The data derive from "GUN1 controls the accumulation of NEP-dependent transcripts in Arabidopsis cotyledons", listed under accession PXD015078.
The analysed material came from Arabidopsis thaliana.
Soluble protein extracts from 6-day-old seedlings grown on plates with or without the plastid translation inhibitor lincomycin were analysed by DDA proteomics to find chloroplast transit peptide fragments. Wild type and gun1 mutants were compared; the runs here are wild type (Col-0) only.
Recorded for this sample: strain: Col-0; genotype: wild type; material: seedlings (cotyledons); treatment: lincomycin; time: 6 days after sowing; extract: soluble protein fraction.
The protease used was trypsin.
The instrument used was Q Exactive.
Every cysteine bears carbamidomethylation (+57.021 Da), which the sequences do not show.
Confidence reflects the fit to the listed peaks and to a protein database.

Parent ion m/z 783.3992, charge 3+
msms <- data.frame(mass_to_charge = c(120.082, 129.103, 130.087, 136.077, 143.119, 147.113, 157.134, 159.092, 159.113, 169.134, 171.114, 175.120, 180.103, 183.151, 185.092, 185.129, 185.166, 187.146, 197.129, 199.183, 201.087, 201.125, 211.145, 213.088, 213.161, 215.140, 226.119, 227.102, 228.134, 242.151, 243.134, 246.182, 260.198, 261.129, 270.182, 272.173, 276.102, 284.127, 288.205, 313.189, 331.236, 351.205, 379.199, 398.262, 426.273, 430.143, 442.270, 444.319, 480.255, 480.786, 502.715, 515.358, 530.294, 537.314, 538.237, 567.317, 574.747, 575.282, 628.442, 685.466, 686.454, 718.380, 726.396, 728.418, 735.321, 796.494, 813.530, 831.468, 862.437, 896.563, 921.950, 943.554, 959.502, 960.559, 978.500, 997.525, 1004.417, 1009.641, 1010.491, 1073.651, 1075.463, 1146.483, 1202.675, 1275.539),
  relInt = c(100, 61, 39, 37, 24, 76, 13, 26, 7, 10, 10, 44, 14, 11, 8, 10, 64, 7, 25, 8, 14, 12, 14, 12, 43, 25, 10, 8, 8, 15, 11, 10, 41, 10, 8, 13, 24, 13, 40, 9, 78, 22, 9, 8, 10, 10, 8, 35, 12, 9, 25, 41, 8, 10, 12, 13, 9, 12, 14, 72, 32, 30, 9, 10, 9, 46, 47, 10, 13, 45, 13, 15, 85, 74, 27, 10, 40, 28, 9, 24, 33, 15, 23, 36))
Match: VIGASM(ox)CGPDAAEIM(ox)QGIAIALK
Estimated confidence: very strong, 99%
Molecular formula: C99H170N26O33S3; Theoretical neutral mass: 2347.1586 Da; Error: +7.3 ppm; Matched intensity: 60%; Order not fixed by the main ion series: V1-I2, A4-M6, G8-D10
Fragment assignments: 129.103 is y1-H2O; 130.087 is y1-NH3; 143.119 is IG-CO internal; 147.113 is y1; 157.134 is IA-CO internal; 171.114 is IG internal; 185.092 is PD-CO internal; 185.129 is IA internal; 185.166 is a2; 201.087 is AE internal; 213.088 is PD internal; 213.161 is b2; 215.140 is EI-CO internal; 242.151 is IGA internal; 243.134 is EI internal; 260.198 is y2; 261.129 is IM(ox) internal; 270.182 is b3; 276.102 is M(ox)Q internal; 284.127 is PDA internal; 331.236 is y3; 430.143 is CGPD internal; 444.319 is y4; 480.786 is y9²⁺; 515.358 is y5; 537.314 is y10²⁺; 575.282 is b6; 628.442 is y6; 685.466 is y7; 735.321 is b7; 796.494 is y8-NH3; 813.530 is y8; 896.563 is y9-CH4SO; 960.559 is y9; 1004.417 is b10; 1009.641 is y10-CH4SO; 1073.651 is y10; 1075.463 is b11; 1146.483 is b12; 1202.675 is y11; 1275.539 is b13